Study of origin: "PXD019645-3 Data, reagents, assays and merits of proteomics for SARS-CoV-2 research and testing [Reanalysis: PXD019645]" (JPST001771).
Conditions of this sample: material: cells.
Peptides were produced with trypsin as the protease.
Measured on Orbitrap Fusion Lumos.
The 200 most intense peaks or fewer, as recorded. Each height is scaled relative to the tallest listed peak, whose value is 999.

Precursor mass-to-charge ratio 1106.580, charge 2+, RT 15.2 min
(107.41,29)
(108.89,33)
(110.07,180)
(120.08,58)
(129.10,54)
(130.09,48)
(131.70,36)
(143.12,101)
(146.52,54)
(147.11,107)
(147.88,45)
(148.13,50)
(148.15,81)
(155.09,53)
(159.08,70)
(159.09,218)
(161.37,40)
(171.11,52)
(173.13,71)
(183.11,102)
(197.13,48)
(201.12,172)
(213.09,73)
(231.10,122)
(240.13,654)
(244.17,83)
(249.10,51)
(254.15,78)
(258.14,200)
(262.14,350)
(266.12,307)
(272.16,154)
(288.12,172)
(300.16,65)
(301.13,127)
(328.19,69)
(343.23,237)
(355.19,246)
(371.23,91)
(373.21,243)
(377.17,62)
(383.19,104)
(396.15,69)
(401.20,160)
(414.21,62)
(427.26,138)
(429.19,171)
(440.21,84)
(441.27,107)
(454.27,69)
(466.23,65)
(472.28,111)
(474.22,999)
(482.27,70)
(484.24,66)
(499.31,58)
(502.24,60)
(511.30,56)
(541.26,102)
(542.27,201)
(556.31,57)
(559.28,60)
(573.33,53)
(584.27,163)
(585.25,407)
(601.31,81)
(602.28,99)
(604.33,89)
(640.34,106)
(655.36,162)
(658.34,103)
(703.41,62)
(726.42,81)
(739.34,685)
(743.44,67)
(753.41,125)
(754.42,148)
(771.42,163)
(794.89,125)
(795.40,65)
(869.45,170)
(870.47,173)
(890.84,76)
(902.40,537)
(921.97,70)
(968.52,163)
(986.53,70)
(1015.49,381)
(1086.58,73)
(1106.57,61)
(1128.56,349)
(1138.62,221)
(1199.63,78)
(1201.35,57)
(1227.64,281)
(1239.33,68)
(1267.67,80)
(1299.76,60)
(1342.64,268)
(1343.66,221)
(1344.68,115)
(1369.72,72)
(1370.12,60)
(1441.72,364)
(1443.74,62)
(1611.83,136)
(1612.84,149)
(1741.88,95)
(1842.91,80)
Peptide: VTGLTEGLVDVILYHQPDDK (confident)
Modifications: none | Calculated mass: 2211.1423 Da | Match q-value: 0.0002 | Precursor neutral mass: 2211.145 Da
Fragment matches: imm. H 110.07; y1-H2O 129.10; y1-NH3 130.09; int. GL-CO 143.12; y1 147.11; int. TG 159.08; int. GL 171.11; a2 173.13; b2-H2O 183.11; b2 201.12; int. PD 213.09; int. TE 231.10; b3-H2O 240.13; int. TGL-H2O 254.15; b3 258.14; y2 262.14; int. HQ 266.12; int. TGL 272.16; int. TEG 288.12; int. EGL 300.16; int. YH 301.13; int. LVD 328.19; a4 343.23; b4 371.23; int. TGLT 373.21; y3 377.17; int. GLTE 401.20; int. LYH 414.21; int. LVDV 427.26; int. YHQ 429.19; int. DVIL 441.27; b5-H2O 454.27; b5 472.28; y4 474.22; int. LYHQ 542.27; a6 573.33; y5-H2O 584.27; y5-NH3 585.25; b6 601.31; y5 602.28; b7-H2O 640.34; b7 658.34; y6 739.34; b8-H2O 753.41; b8 771.42; y7 902.40; y8 1015.49; parent^2 1106.57; y9 1128.56; y10 1227.64; y11 1342.64; y11 M+1 1343.66; y12 1441.72; y14 1611.83; y14 M+1 1612.84